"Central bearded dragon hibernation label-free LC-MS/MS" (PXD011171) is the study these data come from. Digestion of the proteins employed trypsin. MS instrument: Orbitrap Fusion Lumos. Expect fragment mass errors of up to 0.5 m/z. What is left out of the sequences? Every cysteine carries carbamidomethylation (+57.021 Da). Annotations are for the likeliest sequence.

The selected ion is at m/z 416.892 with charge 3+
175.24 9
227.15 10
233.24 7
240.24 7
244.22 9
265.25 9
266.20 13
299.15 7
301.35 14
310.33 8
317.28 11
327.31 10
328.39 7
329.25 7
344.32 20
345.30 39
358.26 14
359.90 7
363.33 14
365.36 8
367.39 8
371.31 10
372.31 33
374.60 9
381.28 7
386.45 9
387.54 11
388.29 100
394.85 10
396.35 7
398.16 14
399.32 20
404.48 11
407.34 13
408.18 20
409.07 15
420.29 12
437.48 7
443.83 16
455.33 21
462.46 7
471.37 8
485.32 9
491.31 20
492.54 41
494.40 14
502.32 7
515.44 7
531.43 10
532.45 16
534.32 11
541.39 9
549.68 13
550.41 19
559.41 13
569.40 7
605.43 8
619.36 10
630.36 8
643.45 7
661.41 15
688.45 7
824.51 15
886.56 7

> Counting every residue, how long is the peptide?
It contains 13 residues.

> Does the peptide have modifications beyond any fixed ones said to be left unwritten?
No, there is none to report.

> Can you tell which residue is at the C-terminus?
R, that is, arginine.

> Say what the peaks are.
y1 +R	175.24
y4 +GGM	420.29
y5 +A	491.31
y6 +K	619.36
y6++	310.33
y7++ +V	359.90
y10++ +PPA	492.54
y11+++ +H	374.60
b6	531.43
b7 +V	630.36
b3 or b6++	266.20
y3-H2O or b4-H2O	345.30
y3 or b4	363.33
y9++ or b10++	443.83

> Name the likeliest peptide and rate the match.
AGHPPAVKAGGMR - 0.99

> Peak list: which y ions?
y1, y4, y5, y6, y7, y10 and y11.

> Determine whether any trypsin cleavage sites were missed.
Cleavage was missed after K8, for a total of 1.